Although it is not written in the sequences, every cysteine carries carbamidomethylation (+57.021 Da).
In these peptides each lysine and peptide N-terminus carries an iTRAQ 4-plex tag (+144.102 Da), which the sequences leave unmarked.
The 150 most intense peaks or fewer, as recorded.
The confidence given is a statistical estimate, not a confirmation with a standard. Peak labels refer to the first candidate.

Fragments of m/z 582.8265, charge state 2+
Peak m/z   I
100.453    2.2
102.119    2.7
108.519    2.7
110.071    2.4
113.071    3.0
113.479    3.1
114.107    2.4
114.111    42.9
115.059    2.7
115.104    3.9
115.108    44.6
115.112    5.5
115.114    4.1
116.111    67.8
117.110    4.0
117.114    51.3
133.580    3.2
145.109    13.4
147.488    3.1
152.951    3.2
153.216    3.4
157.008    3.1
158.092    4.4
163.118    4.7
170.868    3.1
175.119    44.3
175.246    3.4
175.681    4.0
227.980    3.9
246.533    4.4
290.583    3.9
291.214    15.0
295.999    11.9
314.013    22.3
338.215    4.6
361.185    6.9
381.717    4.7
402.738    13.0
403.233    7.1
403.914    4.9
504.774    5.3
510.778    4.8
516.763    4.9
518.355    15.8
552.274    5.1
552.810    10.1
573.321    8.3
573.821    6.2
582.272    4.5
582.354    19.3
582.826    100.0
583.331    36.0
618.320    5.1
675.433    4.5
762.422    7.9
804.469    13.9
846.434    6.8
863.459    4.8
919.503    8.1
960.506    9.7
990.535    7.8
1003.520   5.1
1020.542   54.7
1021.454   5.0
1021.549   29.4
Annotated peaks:
m/z 114.107: reporter ion
m/z 114.111: reporter ion
m/z 115.104: reporter ion
m/z 115.108: reporter ion
m/z 115.112: reporter ion
m/z 115.114: reporter ion
m/z 116.111: reporter ion
m/z 117.110: reporter ion
m/z 117.114: reporter ion
m/z 145.109: whole tag
m/z 158.092: y1-NH3
m/z 175.119: y1
m/z 338.215: y4(2+)
m/z 361.185: b2
m/z 381.717: b4(2+)
m/z 402.738: y5(2+)
m/z 403.233: y3
m/z 582.826: precursor(2+)
m/z 583.331: precursor(2+) iso1
m/z 675.433: y4
m/z 762.422: b4
m/z 804.469: y5
m/z 919.503: y6
m/z 990.535: b6
What it could be:
  TDEKVER (95%)
Mods: only the fixed ones | Elemental formula: C43[13C]6H85N13[15N]2O17 | Theoretical neutral mass: 1163.6390 Da | Mass error: -0.5 ppm | Explained intensity: 61% | Protein: Microsomal glutathione S-transferase 1 (Mgst1, Q91VS7) | Position in protein: 65-71 | Measured neutral mass: 1163.638 Da

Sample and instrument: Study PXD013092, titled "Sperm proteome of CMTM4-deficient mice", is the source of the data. Derived from Mus musculus. Recorded for this sample: material: sperm; itraq mix: Cmtm4 knockout and wild type. The enzyme used for digestion was trypsin. Analysis was carried out on Q Exactive.